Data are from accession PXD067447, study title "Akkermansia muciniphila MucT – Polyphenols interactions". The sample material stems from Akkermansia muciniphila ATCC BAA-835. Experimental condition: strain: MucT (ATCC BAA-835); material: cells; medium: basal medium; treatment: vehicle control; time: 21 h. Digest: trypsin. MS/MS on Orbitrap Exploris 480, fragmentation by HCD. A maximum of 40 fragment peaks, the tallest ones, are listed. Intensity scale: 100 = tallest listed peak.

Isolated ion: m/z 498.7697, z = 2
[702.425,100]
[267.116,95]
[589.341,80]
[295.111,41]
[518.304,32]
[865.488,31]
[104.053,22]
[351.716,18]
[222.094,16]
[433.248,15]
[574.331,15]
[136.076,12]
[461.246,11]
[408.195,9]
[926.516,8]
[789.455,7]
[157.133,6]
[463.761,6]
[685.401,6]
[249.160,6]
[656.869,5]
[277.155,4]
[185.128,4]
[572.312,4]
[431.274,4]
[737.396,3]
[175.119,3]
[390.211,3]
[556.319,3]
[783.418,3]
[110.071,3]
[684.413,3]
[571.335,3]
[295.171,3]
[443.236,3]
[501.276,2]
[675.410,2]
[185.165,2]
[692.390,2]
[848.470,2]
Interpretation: MYLASQRK
ID confidence: 99%
Mods: none; Molecular formula: C43H73N13O12S; Calculated mass: 995.5222 Da; Intensity explained: 84%; Measured neutral mass: 995.525 Da
Fragment matches:
[702.425,100] [y6+]
[267.116,95] [a2+]
[589.341,80] [y5+]
[295.111,41] [b2+]
[518.304,32] [y4+]
[865.488,31] [y7+]
[104.053,22] [imm(M)]
[351.716,18] [y6++]
[222.094,16] [none]
[433.248,15] [y7++]
[574.331,15] [none]
[136.076,12] [imm(Y)]
[461.246,11] [none]
[408.195,9] [b3+]
[926.516,8] [none]
[789.455,7] [none]
[157.133,6] [int LA-CO]
[463.761,6] [none]
[685.401,6] [y6-NH3+]
[249.160,6] [int YL-CO]
[656.869,5] [none]
[277.155,4] [int YL]
[185.128,4] [int LA]
[572.312,4] [y5-NH3+]
[431.274,4] [y3+]
[737.396,3] [none]
[175.119,3] [none]
[390.211,3] [none]
[556.319,3] [none]
[783.418,3] [none]
[110.071,3] [none]
[684.413,3] [y6-H2O+]
[571.335,3] [y5-H2O+]
[295.171,3] [y5++]
[443.236,3] [int ASQR]
[501.276,2] [y4-NH3+]
[675.410,2] [none]
[185.165,2] [none]
[692.390,2] [none]
[848.470,2] [none]